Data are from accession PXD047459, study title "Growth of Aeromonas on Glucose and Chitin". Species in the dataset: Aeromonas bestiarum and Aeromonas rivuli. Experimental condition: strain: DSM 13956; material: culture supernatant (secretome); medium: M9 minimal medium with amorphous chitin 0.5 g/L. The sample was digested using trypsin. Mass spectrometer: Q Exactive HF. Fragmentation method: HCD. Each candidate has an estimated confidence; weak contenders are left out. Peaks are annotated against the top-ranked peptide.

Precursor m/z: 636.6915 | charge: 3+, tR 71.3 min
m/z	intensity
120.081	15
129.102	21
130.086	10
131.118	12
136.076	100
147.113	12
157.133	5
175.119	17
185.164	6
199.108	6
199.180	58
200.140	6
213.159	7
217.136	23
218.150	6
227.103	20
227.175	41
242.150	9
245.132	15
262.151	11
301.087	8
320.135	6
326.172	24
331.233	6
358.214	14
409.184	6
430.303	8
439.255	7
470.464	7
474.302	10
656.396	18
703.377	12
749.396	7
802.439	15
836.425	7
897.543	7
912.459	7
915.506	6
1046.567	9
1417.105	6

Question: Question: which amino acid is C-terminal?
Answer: K = lysine.

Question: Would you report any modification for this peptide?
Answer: No reportable modification.

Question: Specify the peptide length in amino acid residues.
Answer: It contains 17 residues.

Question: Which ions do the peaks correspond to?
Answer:
- 147.113: y1 +K
- 218.150: y2 +A
- 331.233: y3 +I
- 430.303: y4 +V
- 656.396: y6 +PE
- 897.543: y8 +LQ
- 409.184: b4
- 749.396: b7 +LIN
- 912.459: b8 +Y
- 129.102: y1-H2O
- 130.086: y1-NH3
- 200.140: y2-H2O
- 320.135: b3-H2O
- 326.172: PEV internal
- 439.255: PEVI internal
- 136.076: imm. Y

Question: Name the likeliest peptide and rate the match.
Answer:
1. EAHALINYVLQPEVIAK (0.99)

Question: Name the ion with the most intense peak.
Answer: m/z 136.076 corresponds to imm. Y, i.e. the immonium ion of tyrosine.

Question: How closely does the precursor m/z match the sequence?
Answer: Calc. m/z 636.6912, error +0.5 ppm.

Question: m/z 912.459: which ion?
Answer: m/z 912.459 is labelled b8, which refers to the first 8 residues (EAHALINY), charge 1+.